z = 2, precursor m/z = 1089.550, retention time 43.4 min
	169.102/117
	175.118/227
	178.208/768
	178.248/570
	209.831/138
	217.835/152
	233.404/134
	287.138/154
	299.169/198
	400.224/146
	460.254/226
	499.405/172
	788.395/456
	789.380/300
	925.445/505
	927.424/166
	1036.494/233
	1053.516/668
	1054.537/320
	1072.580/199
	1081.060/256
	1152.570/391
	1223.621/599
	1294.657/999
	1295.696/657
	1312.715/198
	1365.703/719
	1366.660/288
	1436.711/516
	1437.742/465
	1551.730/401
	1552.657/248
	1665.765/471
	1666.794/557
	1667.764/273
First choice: IGQTLNDAAAAVQHGAAELGDR (99%)
PTMs: none
Chemical formula: C90H148N30O33
Monoisotopic mass: 2177.0825 Da
Bond coverage: 14 of 21
Peak labels: 175.118 = y1, 299.169 = b3, 400.224 = b4, 460.254 = y4, 788.395 = y8, 925.445 = y9, 1036.494 = y10-NH3, 1053.516 = y10, 1152.570 = y11, 1223.621 = y12, 1294.657 = y13, 1365.703 = y14, 1436.711 = y15, 1551.730 = y16, 1665.765 = y17

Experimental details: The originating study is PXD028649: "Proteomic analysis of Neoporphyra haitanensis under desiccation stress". Species of origin: Pyropia haitanensis. Sample conditions: material: thalli; treatment: hydrated (control). Proteolytic enzyme: trypsin. Note that the data were acquired on Orbitrap Fusion Lumos with HCD fragmentation.